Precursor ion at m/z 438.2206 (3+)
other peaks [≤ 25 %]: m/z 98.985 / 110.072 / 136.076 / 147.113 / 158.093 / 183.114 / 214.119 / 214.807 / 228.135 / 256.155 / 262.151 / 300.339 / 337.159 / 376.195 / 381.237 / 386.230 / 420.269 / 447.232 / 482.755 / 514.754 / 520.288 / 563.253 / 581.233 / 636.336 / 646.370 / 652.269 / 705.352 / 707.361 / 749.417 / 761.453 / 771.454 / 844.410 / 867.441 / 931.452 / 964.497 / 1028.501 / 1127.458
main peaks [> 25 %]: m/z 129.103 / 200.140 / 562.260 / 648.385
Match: VNAPSHWM[Oxidation]LNK
Posterior probability: 0.90
Calculated mass: 1311.6394 Da
Matched intensity: 23%
Bonds covered: 6 of 10
Source protein: 40S ribosomal protein S4 (PF3D7_1105400, Q8IIU8)
Species: Plasmodium falciparum
Order not fixed by the main ion series: V1-N2, W7-N10
Ions assigned: immonium H at 110.072, y1-H2O+ at 129.103, y1+ at 147.113, b2+ at 214.119, y8-CH4SO++ at 482.755, y8++ at 514.754, y5+ at 707.361, y6+ at 844.410, y7+ at 931.452, y8-CH4SO+ at 964.497, y8+ at 1028.501

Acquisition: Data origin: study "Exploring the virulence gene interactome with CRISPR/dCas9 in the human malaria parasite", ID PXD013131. Biological source: Plasmodium falciparum 3D7. Experimental condition: strain: 3D7. Proteolytic enzyme: trypsin. Data were collected with HCD fragmentation on Q Exactive HF-X.